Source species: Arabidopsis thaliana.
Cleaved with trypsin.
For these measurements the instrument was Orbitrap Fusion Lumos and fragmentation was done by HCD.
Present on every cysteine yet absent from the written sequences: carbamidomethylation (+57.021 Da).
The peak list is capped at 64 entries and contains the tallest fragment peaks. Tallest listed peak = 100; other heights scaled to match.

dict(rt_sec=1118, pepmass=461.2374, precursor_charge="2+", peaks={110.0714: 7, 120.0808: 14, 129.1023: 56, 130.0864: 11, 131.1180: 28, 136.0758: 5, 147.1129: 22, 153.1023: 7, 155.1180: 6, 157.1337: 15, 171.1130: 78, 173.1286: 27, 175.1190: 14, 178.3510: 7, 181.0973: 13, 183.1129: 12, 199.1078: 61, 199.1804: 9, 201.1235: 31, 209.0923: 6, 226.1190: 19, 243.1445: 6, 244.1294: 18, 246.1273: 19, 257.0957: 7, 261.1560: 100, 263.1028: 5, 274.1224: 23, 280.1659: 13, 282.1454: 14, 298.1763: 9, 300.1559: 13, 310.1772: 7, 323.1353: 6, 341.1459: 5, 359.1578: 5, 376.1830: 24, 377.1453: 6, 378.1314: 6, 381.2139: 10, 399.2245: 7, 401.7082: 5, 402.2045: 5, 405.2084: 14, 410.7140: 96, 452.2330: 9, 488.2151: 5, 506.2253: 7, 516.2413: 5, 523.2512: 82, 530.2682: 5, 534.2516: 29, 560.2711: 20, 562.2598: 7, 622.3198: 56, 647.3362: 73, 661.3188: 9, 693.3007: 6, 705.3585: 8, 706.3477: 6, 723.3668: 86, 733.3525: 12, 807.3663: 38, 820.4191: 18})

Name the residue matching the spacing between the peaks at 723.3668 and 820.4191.
Peak-to-peak difference 97.0523; matches proline (P), residue mass 97.0528.

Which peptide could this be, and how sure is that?
TPTVFDNK (near certain, 99%)

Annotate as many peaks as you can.
147.11 -> y1 | 261.16 -> y2 | 376.18 -> y3 | 523.25 -> y4 | 622.32 -> y5 | 723.37 -> y6 | 820.42 -> y7 | 410.71 -> y7++ | 199.11 -> b2 | 300.16 -> b3 | 399.22 -> b4 | 661.32 -> b6 | 129.10 -> y1-H2O | 130.09 -> y1-NH3 | 243.14 -> y2-H2O | 244.13 -> y2-NH3 | 359.16 -> y3-NH3 | 506.23 -> y4-NH3 | 705.36 -> y6-H2O | 706.35 -> y6-NH3 | 401.71 -> y7-H2O++ | 402.20 -> y7-NH3++ | 181.10 -> b2-H2O | 282.15 -> b3-H2O | 381.21 -> b4-H2O | 171.11 -> a2 | 452.23 -> precursor-H2O++ | 173.13 -> int. TV-CO | 183.11 -> int. TV-H2O | 201.12 -> int. TV | 263.10 -> int. FD | 280.17 -> int. PTV-H2O | 298.18 -> int. PTV | 377.15 -> int. FDN | 560.27 -> int. PTVFD | 120.08 -> Imm-F
Further peaks fit a co-eluting peptide: LCLETER (2+, m/z 460.73): 175.12 -> y1 | 274.12 -> b2 | 405.21 -> y3 | 534.25 -> y4 | 647.34 -> y5 | 807.37 -> y6